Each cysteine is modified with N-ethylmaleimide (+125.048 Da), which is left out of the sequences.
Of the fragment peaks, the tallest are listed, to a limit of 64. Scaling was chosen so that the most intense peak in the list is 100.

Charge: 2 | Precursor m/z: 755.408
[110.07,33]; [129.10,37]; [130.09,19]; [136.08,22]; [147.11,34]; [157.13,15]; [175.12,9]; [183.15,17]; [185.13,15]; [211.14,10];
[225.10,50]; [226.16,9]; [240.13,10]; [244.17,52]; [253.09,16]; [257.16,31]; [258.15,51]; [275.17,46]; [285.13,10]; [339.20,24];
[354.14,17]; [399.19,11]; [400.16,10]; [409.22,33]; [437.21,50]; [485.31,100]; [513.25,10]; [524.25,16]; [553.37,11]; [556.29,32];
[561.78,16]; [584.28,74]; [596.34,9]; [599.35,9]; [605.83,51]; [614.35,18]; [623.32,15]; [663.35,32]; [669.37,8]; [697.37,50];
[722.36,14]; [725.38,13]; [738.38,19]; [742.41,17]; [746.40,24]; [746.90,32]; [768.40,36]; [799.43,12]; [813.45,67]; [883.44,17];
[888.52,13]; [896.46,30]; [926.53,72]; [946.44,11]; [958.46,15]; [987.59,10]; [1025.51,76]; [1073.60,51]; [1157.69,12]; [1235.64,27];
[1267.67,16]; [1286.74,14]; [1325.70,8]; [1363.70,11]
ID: ALDHFLAQEPIQK
Chance of being right: 0.99
Modified residues: none
Intensity explained: 80%
From protein: RE07815p (Ugt317A1, Q9W228)
Species: Drosophila melanogaster
Precursor neutral mass: 1508.801 Da
Ions assigned:
  110.07 imm(H)
  129.10 y1-H2O
  130.09 y1-NH3
  147.11 y1
  157.13 a2
  183.15 int. PI-CO
  185.13 b2
  211.14 int. PI
  225.10 int. DH-CO
  253.09 int. DH
  257.16 y2-H2O
  258.15 y2-NH3
  275.17 y2
  285.13 int. HF
  339.20 int. PIQ
  400.16 int. DHF
  409.22 a4
  437.21 b4
  485.31 y4
  513.25 b9^2
  556.29 a5
  561.78 b10^2
  584.28 b5
  596.34 y5-H2O
  605.83 y10^2
  614.35 y5
  663.35 y11^2
  669.37 a6
  697.37 b6
  725.38 y6-NH3
  742.41 y6
  746.40 prec-H2O^2
  746.90 prec-NH3^2
  768.40 b7
  813.45 y7
  896.46 b8
  926.53 y8
  1025.51 b9
  1073.60 y9
  1235.64 b11
  1363.70 b12

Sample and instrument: Taxon: Drosophila melanogaster. Recorded for this sample: strain: S2R+; material: cells; silac mix: Hakai knockdown (heavy) vs lacZ control knockdown (light), forward. The enzyme used for digestion was trypsin. Acquisition: HCD on Q Exactive Plus.